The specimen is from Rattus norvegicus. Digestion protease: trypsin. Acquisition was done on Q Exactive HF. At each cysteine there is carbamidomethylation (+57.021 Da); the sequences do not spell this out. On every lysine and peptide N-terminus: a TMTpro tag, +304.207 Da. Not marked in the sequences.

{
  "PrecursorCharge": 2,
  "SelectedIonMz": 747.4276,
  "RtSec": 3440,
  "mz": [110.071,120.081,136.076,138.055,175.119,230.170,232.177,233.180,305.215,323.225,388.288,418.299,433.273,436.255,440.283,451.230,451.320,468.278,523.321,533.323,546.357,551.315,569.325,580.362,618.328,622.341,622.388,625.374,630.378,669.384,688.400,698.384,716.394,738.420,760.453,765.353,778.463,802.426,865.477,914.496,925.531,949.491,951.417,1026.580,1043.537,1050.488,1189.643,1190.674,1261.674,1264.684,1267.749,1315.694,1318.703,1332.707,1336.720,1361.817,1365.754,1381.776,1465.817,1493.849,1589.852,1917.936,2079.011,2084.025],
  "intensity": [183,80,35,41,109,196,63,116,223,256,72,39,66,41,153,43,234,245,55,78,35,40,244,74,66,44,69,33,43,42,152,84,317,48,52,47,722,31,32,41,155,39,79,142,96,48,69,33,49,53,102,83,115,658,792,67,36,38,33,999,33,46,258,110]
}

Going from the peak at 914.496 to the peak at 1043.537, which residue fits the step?
The gap amounts to 129.041; the matching residue is glutamate (E) at residue mass 129.043.

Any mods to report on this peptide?
No, nothing to report.

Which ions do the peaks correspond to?
451.320 = y1 +K; 580.362 = y2 +E; 778.463 = y4 +PT; 925.531 = y5 +F; 1026.580 = y6 +T; 468.278 = b1 +Y; 569.325 = b2 +T; 716.394 = b3 +F; 914.496 = b5 +PT; 1043.537 = b6 +E; 760.453 = y4-18; 551.315 = b2-18; 698.384 = b3-18; 440.283 = a1; 688.400 = a3; 738.420 = prec-18^2+; 1493.849 = prec; 120.081 = F immonium; 136.076 = Y immonium; 305.215 = tag ion

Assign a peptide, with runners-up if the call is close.
YTFPTEK, confident

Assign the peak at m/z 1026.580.
The ion y6 gives the peak at m/z 1026.580; it corresponds to the last 6 residues (TFPTEK), charge 1+.

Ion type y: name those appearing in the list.
y1, y2, y4, y5 and y6.

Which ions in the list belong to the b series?
b1, b2, b3, b5 and b6.